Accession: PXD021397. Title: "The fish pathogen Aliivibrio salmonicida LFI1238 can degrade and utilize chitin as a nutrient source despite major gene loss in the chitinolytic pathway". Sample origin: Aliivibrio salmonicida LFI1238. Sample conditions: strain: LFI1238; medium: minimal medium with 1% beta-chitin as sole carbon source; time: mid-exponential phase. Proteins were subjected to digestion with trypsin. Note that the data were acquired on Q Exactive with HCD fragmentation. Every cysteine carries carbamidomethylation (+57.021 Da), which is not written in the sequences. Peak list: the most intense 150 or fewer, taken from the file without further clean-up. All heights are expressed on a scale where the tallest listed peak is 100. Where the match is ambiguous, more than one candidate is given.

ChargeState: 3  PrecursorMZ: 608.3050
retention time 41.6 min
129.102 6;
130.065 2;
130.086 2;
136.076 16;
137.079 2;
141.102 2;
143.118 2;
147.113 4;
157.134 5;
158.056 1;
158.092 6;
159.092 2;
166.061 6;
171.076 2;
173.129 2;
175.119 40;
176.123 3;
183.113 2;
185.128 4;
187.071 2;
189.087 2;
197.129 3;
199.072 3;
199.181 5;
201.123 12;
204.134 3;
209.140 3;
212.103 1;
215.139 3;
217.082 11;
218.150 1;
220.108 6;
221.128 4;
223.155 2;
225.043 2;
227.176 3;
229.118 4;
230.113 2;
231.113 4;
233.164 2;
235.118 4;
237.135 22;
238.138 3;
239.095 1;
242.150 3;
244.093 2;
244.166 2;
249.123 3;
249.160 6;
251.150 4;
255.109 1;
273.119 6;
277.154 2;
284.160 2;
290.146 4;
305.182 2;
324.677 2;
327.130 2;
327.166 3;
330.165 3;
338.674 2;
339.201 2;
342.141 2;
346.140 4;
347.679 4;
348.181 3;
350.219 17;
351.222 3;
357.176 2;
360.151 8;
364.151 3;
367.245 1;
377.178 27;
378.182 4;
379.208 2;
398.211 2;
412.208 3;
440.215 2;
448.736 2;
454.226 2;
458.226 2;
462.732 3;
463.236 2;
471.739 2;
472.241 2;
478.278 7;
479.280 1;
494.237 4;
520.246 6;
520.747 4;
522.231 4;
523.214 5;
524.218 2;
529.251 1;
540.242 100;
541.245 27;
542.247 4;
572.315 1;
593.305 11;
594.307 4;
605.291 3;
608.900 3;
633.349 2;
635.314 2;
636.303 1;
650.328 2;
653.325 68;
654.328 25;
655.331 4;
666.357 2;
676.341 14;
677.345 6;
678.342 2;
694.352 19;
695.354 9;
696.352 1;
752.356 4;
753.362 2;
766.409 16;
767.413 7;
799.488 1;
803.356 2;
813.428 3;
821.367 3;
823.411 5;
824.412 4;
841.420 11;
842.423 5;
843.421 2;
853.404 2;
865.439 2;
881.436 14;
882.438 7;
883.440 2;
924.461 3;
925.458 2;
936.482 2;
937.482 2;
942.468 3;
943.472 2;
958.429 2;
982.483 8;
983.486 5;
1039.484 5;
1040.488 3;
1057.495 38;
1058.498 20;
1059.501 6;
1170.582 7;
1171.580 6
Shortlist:
1) VHLQDTFTDILYSDR	confident, 99%
Modified residues: none; Chemical formula: C81H123N21O27; Monoisotopic mass: 1821.8897 Da; Bond coverage: 13 of 14; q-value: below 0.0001; Protein: 3,4-dihydroxy-2-butanone 4-phosphate synthase (ribBA, B6EI98); Position in protein: 252-266; Residues the ladder does not order: V1-H2
Assigned peaks: {"175.12": "y1", "290.15": "y2", "377.18": "y3", "540.24": "y4", "653.33": "y5", "327.17": "y5²⁺", "766.41": "y6", "881.44": "y7", "982.48": "y8", "237.14": "b2", "350.22": "b3", "478.28": "b4", "593.31": "b5", "694.35": "b6", "347.68": "b6²⁺", "841.42": "b7", "942.47": "b8", "471.74": "b8²⁺", "1057.50": "b9", "529.25": "b9²⁺", "1170.58": "b10", "158.09": "y1-NH3", "273.12": "y2-NH3", "360.15": "y3-NH3", "522.23": "y4-H2O", "523.21": "y4-NH3", "635.31": "y5-H2O", "636.30": "y5-NH3", "853.40": "y14-H2O²⁺", "676.34": "b6-H2O", "338.67": "b6-H2O²⁺", "823.41": "b7-H2O", "412.21": "b7-H2O²⁺", "924.46": "b8-H2O", "462.73": "b8-H2O²⁺", "1039.48": "b9-H2O", "520.25": "b9-H2O²⁺", "209.14": "a2", "666.36": "a6", "813.43": "a7", "189.09": "DT-CO internal", "199.07": "DT-H2O internal", "199.18": "IL-CO internal", "201.12": "DI-CO internal", "217.08": "DT internal", "221.13": "TF-CO internal", "223.16": "HL-CO internal", "227.18": "IL internal", "229.12": "DI internal", "231.11": "TF-H2O internal", "242.15": "LQ internal", "244.09": "QD internal", "249.12": "TF internal", "249.16": "LY-CO internal", "251.15": "HL internal", "277.15": "LY internal", "330.17": "TDI internal", "346.14": "DTF-H2O internal", "357.18": "LQD internal", "364.15": "DTF internal", "379.21": "HLQ internal", "458.23": "LQDT internal", "494.24": "HLQD internal", "136.08": "imm. Y", "137.08": "imm. Y+i", "176.12": "y1+i", "238.14": "b2+i", "348.18": "b6²⁺+i", "351.22": "b3+i", "378.18": "y3+i", "463.24": "b8-H2O²⁺+i", "472.24": "b8²⁺+i", "479.28": "b4+i", "520.75": "b9-H2O²⁺+i", "524.22": "y4-NH3+i", "541.25": "y4+i", "542.25": "y4+2i", "594.31": "b5+i", "654.33": "y5+i", "655.33": "y5+2i", "677.35": "b6-H2O+i", "695.35": "b6+i", "696.35": "b6+2i", "767.41": "y6+i", "824.41": "b7-H2O+i", "842.42": "b7+i", "843.42": "b7+2i", "882.44": "y7+i", "883.44": "y7+2i", "925.46": "b8-H2O+i", "943.47": "b8+i", "983.49": "y8+i", "1040.49": "b9-H2O+i", "1058.50": "b9+i", "1059.50": "b9+2i", "1171.58": "b10+i"}